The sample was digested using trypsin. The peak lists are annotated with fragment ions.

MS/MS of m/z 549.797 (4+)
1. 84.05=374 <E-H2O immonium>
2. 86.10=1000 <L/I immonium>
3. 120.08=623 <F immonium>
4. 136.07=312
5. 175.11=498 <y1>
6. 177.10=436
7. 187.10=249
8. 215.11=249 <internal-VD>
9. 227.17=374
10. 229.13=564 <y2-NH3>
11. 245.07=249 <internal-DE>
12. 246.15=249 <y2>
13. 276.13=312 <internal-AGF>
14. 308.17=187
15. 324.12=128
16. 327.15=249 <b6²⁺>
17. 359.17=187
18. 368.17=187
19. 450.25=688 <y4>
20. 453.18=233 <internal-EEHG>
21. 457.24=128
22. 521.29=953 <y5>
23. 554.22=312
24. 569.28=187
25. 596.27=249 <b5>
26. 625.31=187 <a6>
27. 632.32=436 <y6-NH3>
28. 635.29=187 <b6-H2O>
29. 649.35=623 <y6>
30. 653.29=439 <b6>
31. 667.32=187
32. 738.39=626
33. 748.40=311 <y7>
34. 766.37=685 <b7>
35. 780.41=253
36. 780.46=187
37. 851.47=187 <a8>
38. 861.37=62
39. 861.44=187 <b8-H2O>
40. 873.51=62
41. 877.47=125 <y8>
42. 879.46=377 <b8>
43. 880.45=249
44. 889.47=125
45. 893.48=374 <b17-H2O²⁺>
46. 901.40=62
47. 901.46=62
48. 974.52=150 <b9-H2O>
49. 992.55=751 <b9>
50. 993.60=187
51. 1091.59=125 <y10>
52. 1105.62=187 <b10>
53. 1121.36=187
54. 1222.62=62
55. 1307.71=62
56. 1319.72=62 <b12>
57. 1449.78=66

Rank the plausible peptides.
#1 VTEEHGILLIVDEVQAGFAR: 0.99

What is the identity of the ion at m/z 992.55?
At m/z 992.55 the ion is b9, which denotes the first 9 residues (VTEEHGILL), charge 1+.

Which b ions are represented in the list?
b5, b6, b7, b8, b9, b10 and b12.

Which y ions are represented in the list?
y1, y2, y4, y5, y6, y7, y8 and y10.